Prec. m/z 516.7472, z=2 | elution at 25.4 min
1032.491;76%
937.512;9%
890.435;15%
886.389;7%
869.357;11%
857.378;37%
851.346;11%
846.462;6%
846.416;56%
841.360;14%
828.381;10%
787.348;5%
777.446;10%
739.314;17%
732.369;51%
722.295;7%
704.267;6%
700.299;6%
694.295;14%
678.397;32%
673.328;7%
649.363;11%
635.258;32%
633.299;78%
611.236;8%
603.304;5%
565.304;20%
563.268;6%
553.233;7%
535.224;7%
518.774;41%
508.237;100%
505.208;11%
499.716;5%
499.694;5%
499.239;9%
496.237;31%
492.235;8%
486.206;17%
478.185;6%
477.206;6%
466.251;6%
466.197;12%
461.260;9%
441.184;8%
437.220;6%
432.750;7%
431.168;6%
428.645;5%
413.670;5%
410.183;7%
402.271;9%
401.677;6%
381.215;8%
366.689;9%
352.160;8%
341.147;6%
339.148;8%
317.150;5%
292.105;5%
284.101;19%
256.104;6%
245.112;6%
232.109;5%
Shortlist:
- WNVHDSFK 99%
Molecular formula: C48H65N13O13
Precursor mass error: -2.5 ppm
Organism: Caulobacter vibrioides
Peak labels:
284.101 b2-NH3
317.150 y5^2
352.160 internal VHD
366.689 y6^2
381.215 y3
496.237 y4
508.237 parent-NH3^2
633.299 y5
635.258 b5-NH3
722.295 b6-NH3
732.369 y6
739.314 b6
846.416 y7
869.357 b7-NH3
886.389 b7
1032.491 parent

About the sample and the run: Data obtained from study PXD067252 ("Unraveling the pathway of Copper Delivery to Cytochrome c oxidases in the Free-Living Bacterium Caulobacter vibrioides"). Sample species: Caulobacter vibrioides NA1000. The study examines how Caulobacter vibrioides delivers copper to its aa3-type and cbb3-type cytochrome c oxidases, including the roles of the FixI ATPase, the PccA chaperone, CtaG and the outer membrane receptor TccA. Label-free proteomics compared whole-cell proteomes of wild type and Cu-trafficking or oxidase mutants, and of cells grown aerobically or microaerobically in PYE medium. The sample: strain: NA1000; material: whole cells. Proteolysis: trypsin. Mass spectrometer used: timsTOF Pro.